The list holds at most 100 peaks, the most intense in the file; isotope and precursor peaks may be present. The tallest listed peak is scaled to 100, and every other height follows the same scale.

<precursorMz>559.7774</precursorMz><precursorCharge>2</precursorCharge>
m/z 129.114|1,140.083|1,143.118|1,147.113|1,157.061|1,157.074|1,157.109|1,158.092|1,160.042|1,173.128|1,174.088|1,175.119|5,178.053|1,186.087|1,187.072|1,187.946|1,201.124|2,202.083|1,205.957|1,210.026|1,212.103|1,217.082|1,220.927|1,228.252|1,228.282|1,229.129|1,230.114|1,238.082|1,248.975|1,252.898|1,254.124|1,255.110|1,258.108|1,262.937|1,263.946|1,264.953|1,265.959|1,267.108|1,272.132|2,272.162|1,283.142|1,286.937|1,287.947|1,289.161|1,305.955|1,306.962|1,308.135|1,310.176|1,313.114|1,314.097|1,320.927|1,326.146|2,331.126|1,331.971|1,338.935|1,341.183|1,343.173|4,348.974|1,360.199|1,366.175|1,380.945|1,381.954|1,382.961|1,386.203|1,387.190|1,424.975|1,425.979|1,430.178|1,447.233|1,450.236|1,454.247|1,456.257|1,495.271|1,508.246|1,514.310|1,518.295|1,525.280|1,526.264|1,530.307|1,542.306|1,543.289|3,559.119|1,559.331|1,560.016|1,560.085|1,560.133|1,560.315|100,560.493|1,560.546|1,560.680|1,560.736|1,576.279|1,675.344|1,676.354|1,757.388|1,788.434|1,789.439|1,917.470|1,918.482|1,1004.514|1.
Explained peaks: 147.113 [y1], 174.088 [a2], 202.083 [b2], 310.176 [y2], 313.114 [b3-H2O], 314.097 [b3-NH3], 331.126 [b3], 386.203 [y6-NH3++], 447.233 [y3], 450.236 [y7-H2O++], 576.279 [y4], 675.344 [y5], 788.434 [y6], 789.439 [y6 iso1], 917.470 [y7], 1004.514 [y8]
Putative IDs: {"NSEIVEHYK": "fairly confident, 90%"}
Elemental formula: C49H75N13O17
Calculated mass: 1117.5404 Da
Error: -0.1 ppm
Bonds covered: 8 of 8
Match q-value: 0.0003
Observed mass: 1117.540 Da
Stretches of unproven order: none

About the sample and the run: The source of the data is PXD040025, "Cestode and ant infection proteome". Sample origin: Temnothorax nylanderi. Proteolysis was carried out with trypsin. How were the spectra acquired? On Q Exactive HF, using HCD.